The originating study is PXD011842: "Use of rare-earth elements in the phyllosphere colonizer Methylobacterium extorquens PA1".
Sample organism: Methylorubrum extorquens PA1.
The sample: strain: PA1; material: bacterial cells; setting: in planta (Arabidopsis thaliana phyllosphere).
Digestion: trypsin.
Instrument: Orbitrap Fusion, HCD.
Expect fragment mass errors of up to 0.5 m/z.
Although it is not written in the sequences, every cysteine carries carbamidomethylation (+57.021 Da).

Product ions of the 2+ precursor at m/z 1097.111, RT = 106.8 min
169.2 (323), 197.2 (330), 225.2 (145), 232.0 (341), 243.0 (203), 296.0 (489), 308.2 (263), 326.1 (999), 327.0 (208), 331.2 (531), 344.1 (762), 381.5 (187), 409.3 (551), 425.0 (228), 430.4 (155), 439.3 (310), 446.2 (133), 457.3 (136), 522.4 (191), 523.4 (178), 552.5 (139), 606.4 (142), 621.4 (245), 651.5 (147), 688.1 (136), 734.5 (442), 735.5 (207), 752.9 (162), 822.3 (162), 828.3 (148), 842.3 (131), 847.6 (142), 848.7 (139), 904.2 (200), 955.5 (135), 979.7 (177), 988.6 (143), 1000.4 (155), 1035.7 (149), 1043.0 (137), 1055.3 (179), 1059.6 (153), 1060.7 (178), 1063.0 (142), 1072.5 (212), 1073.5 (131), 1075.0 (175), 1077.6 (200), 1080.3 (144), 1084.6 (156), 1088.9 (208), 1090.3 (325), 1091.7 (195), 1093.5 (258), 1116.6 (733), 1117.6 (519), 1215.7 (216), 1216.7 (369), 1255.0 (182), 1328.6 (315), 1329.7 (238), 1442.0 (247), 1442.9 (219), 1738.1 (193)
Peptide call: ELTLPVVIIVGADDQIADVGR 0.99
Calculated monoisotopic mass: 2192.2052 Da | Share of listed intensity explained: 47% | Cleavages seen: 11 of 20 | From protein: Alpha/beta hydrolase fold protein (Mchl_0087, B7L1E9)
Labelled peaks: 225.2 [b2-H2O]; 232.0 [y2]; 243.0 [b2]; 326.1 [b3-H2O]; 331.2 [y3]; 344.1 [b3]; 439.3 [b4-H2O]; 446.2 [y4]; 457.3 [b4]; 734.5 [b7-H2O]; 735.5 [b7-H2O+i]; 847.6 [b8-H2O]; 988.6 [y9]; 1059.6 [y10 or b10-H2O]; 1077.6 [b10]; 1088.9 [parent-NH3^2]; 1116.6 [y11]; 1117.6 [y11+i]; 1215.7 [y12]; 1328.6 [y13]; 1329.7 [y13+i]; 1442.0 [y14]; 1442.9 [y14+i]